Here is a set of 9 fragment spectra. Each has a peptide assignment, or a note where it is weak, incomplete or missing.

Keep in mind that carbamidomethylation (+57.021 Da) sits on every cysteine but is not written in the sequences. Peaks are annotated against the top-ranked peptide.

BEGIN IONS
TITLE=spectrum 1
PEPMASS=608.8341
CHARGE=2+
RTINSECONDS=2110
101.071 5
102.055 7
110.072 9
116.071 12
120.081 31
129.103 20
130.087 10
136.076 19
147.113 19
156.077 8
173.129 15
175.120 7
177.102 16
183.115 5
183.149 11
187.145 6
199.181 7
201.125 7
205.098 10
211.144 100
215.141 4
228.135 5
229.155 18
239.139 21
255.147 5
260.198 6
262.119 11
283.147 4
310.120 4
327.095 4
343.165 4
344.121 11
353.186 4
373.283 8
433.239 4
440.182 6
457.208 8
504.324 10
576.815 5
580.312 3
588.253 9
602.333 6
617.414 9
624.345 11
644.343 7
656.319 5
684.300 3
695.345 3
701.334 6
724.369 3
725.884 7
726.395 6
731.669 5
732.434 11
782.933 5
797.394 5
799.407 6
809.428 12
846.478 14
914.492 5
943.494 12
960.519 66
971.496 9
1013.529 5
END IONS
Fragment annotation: {"y1": 147.113, "y2": 260.198, "y3": 373.283, "y4": 504.324, "y5": 617.414, "y6": 732.434, "y7": 846.478, "y8": 960.519, "y1-H2O": 129.103, "y1-NH3": 130.087, "y8-NH3": 943.494, "b2-H2O": 239.139, "b3-H2O": 353.186, "b6-H2O": 695.345, "a1": 116.071, "a2": 229.155, "int. NDI": 343.165, "int. NND": 344.121, "int. LNND": 457.208}
Top hit: (ac)-TLNNDIMLIK
Match probability: 99%
Formula: C53H93N13O17S
Calculated mass: 1215.6533 Da
Intensity explained: 38%
Taxon: Homo sapiens
Measured neutral mass: 1215.654 Da
Stretches of unproven order: T1-L2

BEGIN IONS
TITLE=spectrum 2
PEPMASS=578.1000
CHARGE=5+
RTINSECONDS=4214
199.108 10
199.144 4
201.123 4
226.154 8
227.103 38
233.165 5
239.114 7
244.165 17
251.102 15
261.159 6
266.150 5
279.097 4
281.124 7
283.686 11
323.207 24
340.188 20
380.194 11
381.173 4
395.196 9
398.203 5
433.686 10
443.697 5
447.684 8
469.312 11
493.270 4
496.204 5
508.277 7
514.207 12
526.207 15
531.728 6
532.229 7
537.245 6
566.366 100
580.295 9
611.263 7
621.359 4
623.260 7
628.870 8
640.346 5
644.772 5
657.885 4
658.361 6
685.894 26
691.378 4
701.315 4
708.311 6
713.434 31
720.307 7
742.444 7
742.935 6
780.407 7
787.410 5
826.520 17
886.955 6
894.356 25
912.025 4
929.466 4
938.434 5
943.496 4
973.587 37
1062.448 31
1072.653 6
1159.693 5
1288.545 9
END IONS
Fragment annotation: {"y2": 244.165, "y4": 469.312, "y5": 566.366, "y5++": 283.686, "y6": 713.434, "y7": 826.520, "y8": 973.587, "y9": 1072.653, "y10": 1159.693, "y11++": 628.870, "y13++": 685.894, "y17++": 912.025, "b2": 281.124, "y2-H2O": 226.154, "int. PAP": 266.150, "int. PPK": 323.207, "int. PEL": 340.188, "int. PAPEL": 508.277, "int. PAPELL": 621.359, "int. PSVFLF": 691.378}
Top hit: (ac)-THTCPPCPAPELLGGPSVFLFPPKPK
Match probability: 99%
Formula: C134H204N32O35S2
Calculated mass: 2885.4608 Da
Intensity explained: 49%
Measured neutral mass: 2885.464 Da
Stretches of unproven order: T1-H2, T3-A9, P10-L13, P23-K24, P25-K26

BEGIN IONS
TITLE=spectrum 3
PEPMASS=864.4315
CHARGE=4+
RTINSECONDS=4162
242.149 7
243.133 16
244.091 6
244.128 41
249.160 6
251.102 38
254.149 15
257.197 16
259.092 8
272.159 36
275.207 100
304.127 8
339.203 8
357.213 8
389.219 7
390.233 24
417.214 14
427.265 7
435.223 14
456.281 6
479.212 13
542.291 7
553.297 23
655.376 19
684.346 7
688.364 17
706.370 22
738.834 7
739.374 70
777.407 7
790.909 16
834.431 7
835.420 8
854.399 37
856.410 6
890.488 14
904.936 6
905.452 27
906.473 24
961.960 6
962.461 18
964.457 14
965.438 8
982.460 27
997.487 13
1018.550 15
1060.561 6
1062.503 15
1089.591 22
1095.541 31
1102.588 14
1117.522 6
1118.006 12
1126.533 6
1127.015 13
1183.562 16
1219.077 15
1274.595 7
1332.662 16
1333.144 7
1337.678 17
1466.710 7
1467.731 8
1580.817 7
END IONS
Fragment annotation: {"y2": 275.207, "y3": 390.233, "y4": 553.297, "y5": 739.374, "y6": 854.399, "y7": 982.460, "y8": 1095.541, "y10": 1337.678, "y11": 1466.710, "y14++": 904.936, "y15++": 962.461, "y17++": 1062.503, "y18++": 1127.015, "y19++": 1183.562, "y20++": 1219.077, "b3": 272.159, "b4": 435.223, "b8": 890.488, "b9": 1018.550, "b10": 1089.591, "y2-H2O": 257.197, "y7-H2O": 964.457, "y7-NH3": 965.438, "y18-H2O++": 1118.006, "y21-NH3++": 1274.595, "b3-H2O": 254.149, "b4-H2O": 417.214, "int. IQ": 242.149, "int. LE": 243.133, "int. EN": 244.091, "int. DK": 244.128, "int. SY": 251.102, "int. EE": 259.092, "int. LDK": 357.213, "int. KVQA": 427.265, "int. LDKV": 456.281, "int. SYLD": 479.212}
Top hit: LASYLDKVQALEEAN(deam)NDLENKIQDWYDKK
Match probability: 70%
Competing matches: LASYLDKVQALEEANNDLENKIQDWYDKK selected as M+1 (prob. 15%); LASYLDKVQALEEANN(deam)DLENKIQDWYDKK (prob. 10%)
Taxon: Homo sapiens
Measured neutral mass: 3453.697 Da

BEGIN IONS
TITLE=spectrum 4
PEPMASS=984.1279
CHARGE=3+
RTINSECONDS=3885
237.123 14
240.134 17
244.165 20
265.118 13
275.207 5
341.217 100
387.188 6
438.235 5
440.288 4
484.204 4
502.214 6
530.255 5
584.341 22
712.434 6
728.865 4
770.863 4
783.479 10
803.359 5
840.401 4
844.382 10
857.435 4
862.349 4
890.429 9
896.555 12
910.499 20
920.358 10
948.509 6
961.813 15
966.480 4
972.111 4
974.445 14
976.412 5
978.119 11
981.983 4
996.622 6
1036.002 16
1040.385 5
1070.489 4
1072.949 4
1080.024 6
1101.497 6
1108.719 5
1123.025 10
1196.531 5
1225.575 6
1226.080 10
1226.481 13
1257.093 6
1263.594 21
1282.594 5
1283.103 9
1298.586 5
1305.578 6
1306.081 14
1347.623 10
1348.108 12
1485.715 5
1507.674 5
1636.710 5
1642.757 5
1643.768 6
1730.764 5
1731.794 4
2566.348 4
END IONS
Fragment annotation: {"y2": 244.165, "y3": 341.217, "y4": 440.288, "y11": 1263.594, "y13": 1507.674, "y18++": 1036.002, "y20++": 1123.025, "y23++": 1282.594, "b3": 387.188, "b4": 502.214, "b15++": 844.382, "b23++": 1305.578, "y15-NH3": 1731.794, "b2-H2O": 240.134, "b4-H2O": 484.204, "b8-H2O": 862.349, "b12-NH3": 1298.586, "b14-H2O++": 770.863, "precursor-H2O+++": 978.119, "y23++ isotope": 1283.103, "b23++ isotope": 1306.081}
Top hit: EKEN(deam)GFSSPPQIKDEPEDDGYFVPPK
Match probability: 90%
Formula: C132H192N30O47
Calculated mass: 2949.3556 Da
Intensity explained: 46%
Taxon: Homo sapiens
Measured neutral mass: 2949.362 Da
Stretches of unproven order: E1-E3, G5-F6, P9-K13, D14-E15, P16-F22, P25-K26

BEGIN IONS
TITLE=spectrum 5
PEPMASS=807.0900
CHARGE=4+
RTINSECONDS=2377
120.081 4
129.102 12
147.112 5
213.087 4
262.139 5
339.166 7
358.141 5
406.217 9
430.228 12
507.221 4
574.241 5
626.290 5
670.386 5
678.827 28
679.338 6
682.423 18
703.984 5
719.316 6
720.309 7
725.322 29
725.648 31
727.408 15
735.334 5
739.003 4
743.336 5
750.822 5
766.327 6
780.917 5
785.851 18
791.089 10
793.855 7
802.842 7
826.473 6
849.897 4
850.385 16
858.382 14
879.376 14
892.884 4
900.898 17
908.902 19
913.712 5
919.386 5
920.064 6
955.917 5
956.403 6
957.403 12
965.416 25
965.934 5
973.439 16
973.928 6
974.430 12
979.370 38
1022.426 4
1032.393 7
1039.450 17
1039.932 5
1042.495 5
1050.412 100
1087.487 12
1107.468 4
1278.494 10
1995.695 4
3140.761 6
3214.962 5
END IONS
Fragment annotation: {"y1": 147.112, "y2": 262.139, "y4": 507.221, "y9": 1107.468, "y12++": 735.334, "y13++": 785.851, "y14++": 850.385, "y15++": 900.898, "y16++": 965.416, "y1-H2O": 129.102, "y17-NH3++": 1022.426, "b3-H2O": 339.166, "b9-H2O": 979.370, "b10-H2O": 1050.412, "b11-H2O++": 574.241, "b12-H2O": 1278.494, "precursor-NH3++++": 802.842, "int. PME": 358.141, "Imm-F": 120.081}
Top hit: Q(deam)NLEGDHSDAPMETETSFKNENKDNMDK
Match probability: 70%
Competing matches: QN(deam)LEGDHSDAPMETETSFKNENKDNMDK (prob. 15%); something else (prob. 15%)
Same sequence; the site is what is uncertain.
Taxon: Homo sapiens
Measured neutral mass: 3224.331 Da

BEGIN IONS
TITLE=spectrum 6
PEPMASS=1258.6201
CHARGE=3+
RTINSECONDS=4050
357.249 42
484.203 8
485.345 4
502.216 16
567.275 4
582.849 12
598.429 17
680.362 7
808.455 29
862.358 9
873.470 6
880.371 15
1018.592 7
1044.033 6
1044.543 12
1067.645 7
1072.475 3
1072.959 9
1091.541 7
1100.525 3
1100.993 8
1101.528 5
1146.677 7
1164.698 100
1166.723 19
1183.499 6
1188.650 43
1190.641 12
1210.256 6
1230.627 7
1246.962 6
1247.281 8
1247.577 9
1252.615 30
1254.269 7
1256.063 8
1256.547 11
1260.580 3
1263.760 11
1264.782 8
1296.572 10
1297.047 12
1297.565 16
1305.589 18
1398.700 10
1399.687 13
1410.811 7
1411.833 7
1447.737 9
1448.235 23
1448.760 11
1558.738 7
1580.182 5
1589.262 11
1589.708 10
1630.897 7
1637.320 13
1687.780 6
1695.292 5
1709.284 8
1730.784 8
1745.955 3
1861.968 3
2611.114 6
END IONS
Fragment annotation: {"y3": 357.249, "y4": 485.345, "y5": 598.429, "y9": 1067.645, "y10": 1164.698, "y10++": 582.849, "y11": 1263.760, "y12": 1410.811, "y14": 1630.897, "y15": 1745.955, "y15++": 873.470, "y18++": 1044.033, "y25++": 1447.737, "b4": 502.216, "b8": 880.371, "b14": 1558.738, "b15": 1687.780, "b19++": 1072.475, "b20++": 1100.993, "b22++": 1256.063, "b23++": 1305.589, "b30++": 1709.284, "y10-H2O": 1146.677, "b4-H2O": 484.203, "b8-H2O": 862.358, "b23-H2O++": 1296.572, "b23-NH3++": 1297.047, "b28-NH3++": 1580.182, "precursor-H2O+++": 1252.615, "int. PPKED": 567.275, "int. PPKEDI": 680.362, "y18++ isotope": 1044.543, "y25++ isotope": 1448.235}
Top hit: EKEN(deam)GFSSPPQIKDEPEDDGYFVPPKEDIKPLK
Match probability: 90%
Formula: C170H257N39O58
Calculated mass: 3772.8360 Da
Intensity explained: 58%
Taxon: Homo sapiens
Measured neutral mass: 3772.838 Da
Stretches of unproven order: E1-N4, G5-S8, P9-D14, P16-D18, P25-D28, P31-K33

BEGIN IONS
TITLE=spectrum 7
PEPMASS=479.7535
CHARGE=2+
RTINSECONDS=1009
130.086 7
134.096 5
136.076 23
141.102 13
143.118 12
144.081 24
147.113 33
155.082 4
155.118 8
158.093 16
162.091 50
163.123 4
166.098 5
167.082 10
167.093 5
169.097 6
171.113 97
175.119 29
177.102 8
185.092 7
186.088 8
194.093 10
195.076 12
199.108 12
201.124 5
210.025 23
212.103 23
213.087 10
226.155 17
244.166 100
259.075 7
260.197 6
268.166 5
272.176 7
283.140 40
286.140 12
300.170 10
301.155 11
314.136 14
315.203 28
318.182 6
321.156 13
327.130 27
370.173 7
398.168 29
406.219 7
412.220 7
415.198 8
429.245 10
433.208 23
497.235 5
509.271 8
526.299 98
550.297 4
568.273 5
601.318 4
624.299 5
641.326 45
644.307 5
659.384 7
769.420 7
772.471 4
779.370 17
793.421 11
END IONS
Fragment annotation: {"y1": 147.113, "y2": 244.166, "y3": 315.203, "y4": 429.245, "y5": 526.299, "y6": 641.326, "y7": 769.420, "b2": 318.182, "b3": 433.208, "b5": 644.307, "y1-NH3": 130.086, "y2-H2O": 226.155, "y4-NH3": 412.220, "y5-NH3": 509.271, "y6-NH3": 624.299, "b2-H2O": 300.170, "b2-NH3": 301.155, "b3-H2O": 415.198, "a1": 162.091, "int. AP-CO": 141.102, "int. NA-CO": 158.093, "int. AP": 169.097, "int. DP-CO": 185.092, "int. NA": 186.088, "int. PN": 212.103, "int. DP": 213.087, "int. PNA": 283.140, "int. DPN": 327.130, "int. DPNA": 398.168}
Top hit: (ac)-FKDPNAPK
Match probability: 99%
Formula: C44H67N11O13
Calculated mass: 957.4920 Da
Intensity explained: 60%
Measured neutral mass: 957.492 Da
Stretches of unproven order: none

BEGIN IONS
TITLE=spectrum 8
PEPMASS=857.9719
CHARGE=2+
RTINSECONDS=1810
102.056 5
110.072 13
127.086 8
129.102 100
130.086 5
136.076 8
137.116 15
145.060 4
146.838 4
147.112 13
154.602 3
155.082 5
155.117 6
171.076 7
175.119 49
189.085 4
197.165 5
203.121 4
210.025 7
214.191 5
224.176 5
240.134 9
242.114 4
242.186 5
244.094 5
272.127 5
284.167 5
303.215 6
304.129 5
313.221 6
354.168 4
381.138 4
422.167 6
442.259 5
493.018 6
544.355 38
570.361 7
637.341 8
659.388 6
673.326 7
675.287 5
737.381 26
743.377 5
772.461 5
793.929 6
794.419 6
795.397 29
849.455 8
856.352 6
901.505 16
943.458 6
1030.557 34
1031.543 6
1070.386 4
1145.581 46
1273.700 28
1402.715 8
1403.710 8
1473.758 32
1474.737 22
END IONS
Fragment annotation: {"y1": 175.119, "y2": 303.215, "y4": 544.355, "y5": 659.388, "y6": 772.461, "y7": 901.505, "y8": 1030.557, "y9": 1145.581, "y10++": 637.341, "y11": 1402.715, "y12": 1473.758, "y12++": 737.381, "y13++": 793.929, "b2": 242.186, "b3": 313.221, "b4": 442.259, "b5": 570.361, "b8": 943.458, "b2-H2O": 224.176, "a2": 214.191, "precursor-NH3++": 849.455, "int. DQ": 244.094, "Imm-E": 102.056, "y11 isotope": 1403.710}
Top hit: KIAEKDEEIDQLKR
Match probability: 50%
Competing matches: KIAEKDEELDQLKR (prob. 50%)
Leucine and isoleucine cannot be told apart here.
Measured neutral mass: 1713.929 Da

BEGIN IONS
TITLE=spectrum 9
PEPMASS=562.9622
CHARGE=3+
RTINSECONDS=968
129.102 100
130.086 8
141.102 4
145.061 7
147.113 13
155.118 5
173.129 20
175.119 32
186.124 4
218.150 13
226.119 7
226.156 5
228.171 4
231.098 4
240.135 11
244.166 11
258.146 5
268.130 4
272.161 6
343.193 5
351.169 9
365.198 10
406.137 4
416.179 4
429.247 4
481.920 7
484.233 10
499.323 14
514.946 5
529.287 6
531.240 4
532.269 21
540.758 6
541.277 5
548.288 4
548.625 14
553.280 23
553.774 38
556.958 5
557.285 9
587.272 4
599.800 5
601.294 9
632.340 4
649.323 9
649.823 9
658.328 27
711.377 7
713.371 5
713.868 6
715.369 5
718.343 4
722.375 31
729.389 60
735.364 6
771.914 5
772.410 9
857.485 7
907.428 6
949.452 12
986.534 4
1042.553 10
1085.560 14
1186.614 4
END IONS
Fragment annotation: {"y1": 147.113, "y2": 218.150, "y5": 632.340, "y6": 729.389, "y6++": 365.198, "y7": 857.485, "y7++": 429.247, "y8": 986.534, "y9++": 529.287, "y10": 1186.614, "y11++": 658.328, "y12++": 722.375, "y12+++": 481.920, "y13++": 771.914, "y13+++": 514.946, "b1": 145.061, "b12++": 735.364, "y1-H2O": 129.102, "y1-NH3": 130.086, "y6-H2O": 711.377, "y11-H2O++": 649.323, "y12-H2O++": 713.371, "y12-NH3++": 713.868, "b2-H2O": 226.119, "precursor-H2O+++": 556.958, "precursor-NH3+++": 557.285, "y11-H2O++ isotope": 649.823}
Top hit: (carb)-TVKEEAEKPEREAK
Match probability: 99%
Formula: C70H119N21O27
Calculated mass: 1685.8584 Da
Intensity explained: 52%
Taxon: Homo sapiens
Measured neutral mass: 1685.865 Da
Stretches of unproven order: E10-E12

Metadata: The biological source of the sample is Homo sapiens. Protease: trypsin. Fragmentation technique: HCD.